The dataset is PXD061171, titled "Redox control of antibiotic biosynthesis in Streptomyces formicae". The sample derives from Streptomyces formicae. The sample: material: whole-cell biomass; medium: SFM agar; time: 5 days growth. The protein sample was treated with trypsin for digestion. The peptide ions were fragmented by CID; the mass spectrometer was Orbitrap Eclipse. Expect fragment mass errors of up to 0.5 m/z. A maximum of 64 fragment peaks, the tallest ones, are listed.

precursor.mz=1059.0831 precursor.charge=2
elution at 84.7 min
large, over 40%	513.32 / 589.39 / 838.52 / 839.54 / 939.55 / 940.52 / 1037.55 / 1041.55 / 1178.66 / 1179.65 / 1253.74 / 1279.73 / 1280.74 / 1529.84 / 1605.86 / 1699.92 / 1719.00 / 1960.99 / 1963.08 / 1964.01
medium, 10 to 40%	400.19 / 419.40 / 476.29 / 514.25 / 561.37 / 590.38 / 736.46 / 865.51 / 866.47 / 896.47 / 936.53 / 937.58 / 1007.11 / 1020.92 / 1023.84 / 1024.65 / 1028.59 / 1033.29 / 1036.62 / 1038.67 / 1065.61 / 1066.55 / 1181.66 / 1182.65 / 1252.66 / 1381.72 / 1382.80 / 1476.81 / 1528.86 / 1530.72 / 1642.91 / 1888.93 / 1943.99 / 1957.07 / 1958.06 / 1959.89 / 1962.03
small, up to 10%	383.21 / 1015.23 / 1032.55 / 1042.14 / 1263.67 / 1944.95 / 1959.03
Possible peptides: {"[TMTpro]-NGIFEAEITPVEIPQR": "secure"}
Chemical formula: C89[13C]7H154N22[15N]2O29
Share of listed intensity explained: 44%
From protein: Probable acetyl-CoA acetyltransferase (KY5_5517, A0A291QGG5)
Location: 197-212
Species: Streptomyces formicae
Peak assignments: 400.19: y3, 513.32: y4, 838.52: y7, 939.55: y8, 1181.66: y10, 1252.66: y11, 1381.72: y12, 1528.86: y13, 419.40: b1, 476.29: b2, 589.39: b3, 736.46: b4, 865.51: b5, 936.53: b6, 1065.61: b7, 1178.66: b8, 1279.73: b9, 383.21: y3-NH3, 1699.92: b13-H2O, 561.37: a3, 1037.55: a7, 514.25: y4 isotope, 590.38: b3 isotope, 839.54: y7 isotope, 866.47: b5 isotope, 937.58: b6 isotope, 1066.55: b7 isotope